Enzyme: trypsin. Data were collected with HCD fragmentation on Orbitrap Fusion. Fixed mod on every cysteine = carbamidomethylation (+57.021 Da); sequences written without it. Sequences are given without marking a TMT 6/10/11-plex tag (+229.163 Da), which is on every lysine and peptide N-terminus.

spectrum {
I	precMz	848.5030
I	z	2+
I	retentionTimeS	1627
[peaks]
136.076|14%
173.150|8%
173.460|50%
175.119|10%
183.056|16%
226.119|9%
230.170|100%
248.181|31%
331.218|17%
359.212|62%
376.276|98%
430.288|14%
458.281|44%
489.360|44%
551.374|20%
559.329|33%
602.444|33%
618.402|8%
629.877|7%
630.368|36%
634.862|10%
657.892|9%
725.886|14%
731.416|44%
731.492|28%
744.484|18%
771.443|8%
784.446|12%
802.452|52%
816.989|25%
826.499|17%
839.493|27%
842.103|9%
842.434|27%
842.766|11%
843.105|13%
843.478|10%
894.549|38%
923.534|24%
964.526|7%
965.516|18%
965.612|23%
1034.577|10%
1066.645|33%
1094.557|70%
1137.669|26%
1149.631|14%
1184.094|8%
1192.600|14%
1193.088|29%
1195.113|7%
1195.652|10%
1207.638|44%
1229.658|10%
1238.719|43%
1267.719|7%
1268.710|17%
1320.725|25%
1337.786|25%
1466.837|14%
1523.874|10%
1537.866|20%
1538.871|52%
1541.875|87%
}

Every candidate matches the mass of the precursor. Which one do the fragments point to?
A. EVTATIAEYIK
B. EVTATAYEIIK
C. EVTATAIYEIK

Best fit: B
Counting the matched b and y ions gives 13 for A, 18 for B and 16 for C.

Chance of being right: 99%
Fragment assignments: {"136.076": "Y immonium", "230.170": "intact tag", "331.218": "a1", "359.212": "b1", "376.276": "y1", "430.288": "a2", "458.281": "b2", "489.360": "y2", "559.329": "b3", "602.444": "y3", "630.368": "b4", "731.416": "b5", "731.492": "y4", "784.446": "b6-H2O", "802.452": "b6", "839.493": "precursor-H2O 2+", "894.549": "y5", "965.516": "b7", "1094.557": "b8", "1137.669": "y8", "1207.638": "b9", "1238.719": "y9", "1320.725": "b10", "1337.786": "y10"}